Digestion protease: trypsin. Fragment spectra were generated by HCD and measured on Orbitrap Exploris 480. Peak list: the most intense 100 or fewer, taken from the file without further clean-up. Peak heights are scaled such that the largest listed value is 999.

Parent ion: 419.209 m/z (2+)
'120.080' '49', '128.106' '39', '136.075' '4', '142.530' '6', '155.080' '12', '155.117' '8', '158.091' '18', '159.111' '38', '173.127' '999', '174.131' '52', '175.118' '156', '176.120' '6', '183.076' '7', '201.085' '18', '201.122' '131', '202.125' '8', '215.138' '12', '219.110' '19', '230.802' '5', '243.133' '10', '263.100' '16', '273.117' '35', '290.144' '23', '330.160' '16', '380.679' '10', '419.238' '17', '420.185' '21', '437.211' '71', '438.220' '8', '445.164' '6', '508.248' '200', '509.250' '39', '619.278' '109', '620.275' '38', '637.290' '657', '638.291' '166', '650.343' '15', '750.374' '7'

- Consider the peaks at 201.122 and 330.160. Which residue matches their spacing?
  The distance between the peaks is 129.038, which fits the residue mass of glutamate (E), 129.043.

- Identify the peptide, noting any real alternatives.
  SIEAFDR
Probability: 99%

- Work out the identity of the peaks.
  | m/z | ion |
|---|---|
| 120.080 | Imm-F |
| 158.091 | y1-NH3 |
| 173.127 | a2 |
| 174.131 | a2 isotope |
| 175.118 | y1 |
| 176.120 | y1 isotope |
| 183.076 | int. EA-H2O |
| 201.085 | int. EA |
| 201.122 | b2 |
| 202.125 | b2 isotope |
| 215.138 | int. IE-CO |
| 219.110 | int. AF |
| 243.133 | int. IE |
| 263.100 | int. FD |
| 273.117 | y2-NH3 |
| 290.144 | y2 |
| 330.160 | b3 |
| 437.211 | y3 |
| 508.248 | y4 |
| 509.250 | y4 isotope |
| 619.278 | y5-H2O |
| 637.290 | y5 |
| 638.291 | y5 isotope |
| 750.374 | y6 |

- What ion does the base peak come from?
  m/z: 173.127 | Ion: a2 | Description: the first 2 residues (SI), charge 1+, minus CO